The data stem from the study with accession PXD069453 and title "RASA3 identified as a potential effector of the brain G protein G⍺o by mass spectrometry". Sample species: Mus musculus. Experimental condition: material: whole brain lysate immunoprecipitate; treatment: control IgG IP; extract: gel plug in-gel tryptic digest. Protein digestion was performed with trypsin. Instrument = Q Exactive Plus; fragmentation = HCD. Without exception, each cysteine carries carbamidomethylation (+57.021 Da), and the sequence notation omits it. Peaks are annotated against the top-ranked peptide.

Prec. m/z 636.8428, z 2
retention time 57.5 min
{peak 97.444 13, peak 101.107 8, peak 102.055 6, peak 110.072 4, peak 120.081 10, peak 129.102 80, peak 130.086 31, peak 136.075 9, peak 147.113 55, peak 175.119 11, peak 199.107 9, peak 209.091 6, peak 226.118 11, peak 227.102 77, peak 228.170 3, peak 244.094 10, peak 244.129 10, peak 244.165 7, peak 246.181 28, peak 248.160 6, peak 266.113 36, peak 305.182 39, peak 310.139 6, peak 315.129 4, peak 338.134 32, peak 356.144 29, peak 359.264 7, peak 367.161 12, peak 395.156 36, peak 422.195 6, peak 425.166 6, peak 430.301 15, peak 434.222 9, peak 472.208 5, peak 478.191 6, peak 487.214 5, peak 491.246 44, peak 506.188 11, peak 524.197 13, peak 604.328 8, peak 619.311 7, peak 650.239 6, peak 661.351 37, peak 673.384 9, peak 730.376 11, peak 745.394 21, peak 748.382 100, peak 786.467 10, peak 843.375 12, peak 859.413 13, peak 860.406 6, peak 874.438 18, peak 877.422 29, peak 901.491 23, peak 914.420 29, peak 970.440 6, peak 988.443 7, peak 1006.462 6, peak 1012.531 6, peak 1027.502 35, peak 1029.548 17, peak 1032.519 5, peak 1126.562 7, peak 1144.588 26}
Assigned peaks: y1 +K 147.113 | y2 +V 246.181 | y3 +L 359.264 | y4 +A 430.301 | y6 +NE 673.384 | y7 +L 786.467 | y8 +D 901.491 | y9 +Q 1029.548 | y10 +D 1144.588 | b2 +KD 244.129 | b4 +QD 487.214 | b7 +LNE 843.375 | b7 2+ 422.195 | b8 +A 914.420 | b9 +L 1027.502 | b10 +V 1126.562 | y1-H2O 129.102 | y1-NH3 130.086 | y2-H2O 228.170 | y9-NH3 1012.531 | b2-H2O 226.118 | b2-NH3 227.102 | a1 101.107 | int(NEA) 315.129 | imm(E) 102.055
Best hit: KDQDLNEALVK
Posterior probability: 0.99
Molecular formula: C54H93N15O20 | Calculated monoisotopic mass: 1271.6721 Da | Precursor error: -0.9 ppm | Explained intensity: 45% | Bonds covered: 9 of 10